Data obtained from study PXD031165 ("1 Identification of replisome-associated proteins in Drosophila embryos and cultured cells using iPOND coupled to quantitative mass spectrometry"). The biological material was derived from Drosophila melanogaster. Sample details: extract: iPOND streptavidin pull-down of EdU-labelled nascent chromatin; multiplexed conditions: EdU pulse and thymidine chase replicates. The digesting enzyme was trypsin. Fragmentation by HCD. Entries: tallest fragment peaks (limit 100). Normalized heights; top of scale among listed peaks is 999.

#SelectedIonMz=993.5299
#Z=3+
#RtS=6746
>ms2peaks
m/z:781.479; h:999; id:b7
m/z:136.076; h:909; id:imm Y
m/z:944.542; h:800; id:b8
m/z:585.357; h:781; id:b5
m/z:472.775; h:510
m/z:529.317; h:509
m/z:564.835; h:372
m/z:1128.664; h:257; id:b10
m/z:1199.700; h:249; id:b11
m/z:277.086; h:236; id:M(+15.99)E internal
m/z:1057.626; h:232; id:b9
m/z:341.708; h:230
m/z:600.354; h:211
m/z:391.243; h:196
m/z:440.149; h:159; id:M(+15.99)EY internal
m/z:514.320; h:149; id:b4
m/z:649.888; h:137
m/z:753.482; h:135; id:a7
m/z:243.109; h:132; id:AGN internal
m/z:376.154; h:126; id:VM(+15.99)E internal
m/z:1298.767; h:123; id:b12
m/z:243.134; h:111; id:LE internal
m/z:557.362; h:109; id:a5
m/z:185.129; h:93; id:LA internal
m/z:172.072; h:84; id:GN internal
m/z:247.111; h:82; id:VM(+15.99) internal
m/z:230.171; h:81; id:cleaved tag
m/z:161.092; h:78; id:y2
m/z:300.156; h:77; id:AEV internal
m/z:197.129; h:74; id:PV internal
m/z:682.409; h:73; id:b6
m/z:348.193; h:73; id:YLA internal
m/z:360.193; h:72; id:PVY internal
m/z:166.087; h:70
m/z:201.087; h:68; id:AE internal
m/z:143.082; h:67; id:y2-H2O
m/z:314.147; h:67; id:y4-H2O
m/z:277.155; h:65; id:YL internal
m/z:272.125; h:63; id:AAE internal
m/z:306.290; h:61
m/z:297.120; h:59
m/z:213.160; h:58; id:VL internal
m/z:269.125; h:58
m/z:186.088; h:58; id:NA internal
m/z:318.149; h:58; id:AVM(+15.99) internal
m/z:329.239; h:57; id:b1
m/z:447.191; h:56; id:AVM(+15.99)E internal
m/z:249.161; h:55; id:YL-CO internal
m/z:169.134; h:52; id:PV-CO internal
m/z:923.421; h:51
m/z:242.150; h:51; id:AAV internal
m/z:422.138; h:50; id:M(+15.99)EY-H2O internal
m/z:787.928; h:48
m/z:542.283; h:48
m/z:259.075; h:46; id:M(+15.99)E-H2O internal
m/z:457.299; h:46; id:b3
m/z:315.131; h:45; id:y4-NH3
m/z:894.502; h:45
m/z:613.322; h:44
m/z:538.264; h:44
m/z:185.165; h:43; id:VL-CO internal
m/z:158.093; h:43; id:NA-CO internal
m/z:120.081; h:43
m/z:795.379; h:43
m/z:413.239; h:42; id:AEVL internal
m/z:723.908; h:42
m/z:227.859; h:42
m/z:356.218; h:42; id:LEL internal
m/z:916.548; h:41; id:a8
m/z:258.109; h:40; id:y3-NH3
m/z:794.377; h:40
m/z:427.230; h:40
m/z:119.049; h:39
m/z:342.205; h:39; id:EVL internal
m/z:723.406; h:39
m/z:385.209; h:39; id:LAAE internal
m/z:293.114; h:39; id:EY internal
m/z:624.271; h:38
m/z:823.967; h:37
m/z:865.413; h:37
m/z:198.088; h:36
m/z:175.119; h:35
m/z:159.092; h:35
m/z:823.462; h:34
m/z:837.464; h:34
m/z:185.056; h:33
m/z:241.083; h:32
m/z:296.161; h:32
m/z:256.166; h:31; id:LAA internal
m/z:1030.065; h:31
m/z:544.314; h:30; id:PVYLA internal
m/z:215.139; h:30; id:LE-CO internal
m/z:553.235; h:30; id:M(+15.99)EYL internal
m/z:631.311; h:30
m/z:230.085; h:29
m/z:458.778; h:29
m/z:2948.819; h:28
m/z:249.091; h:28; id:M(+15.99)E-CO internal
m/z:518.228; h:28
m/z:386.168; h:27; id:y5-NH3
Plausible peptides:
1. (+229.16)-VGAGAPVYLAAVM(+15.99)EYLAAEVLELAGNAA - 90%
Molecular formula: C132[13C]4H217N30[15N]O41S; Theoretical neutral mass: 2977.5674 Da; Error: +0.2 ppm; Backbone bonds with an ion: 12 of 27; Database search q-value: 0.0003; Specificity: one end was not made by the enzyme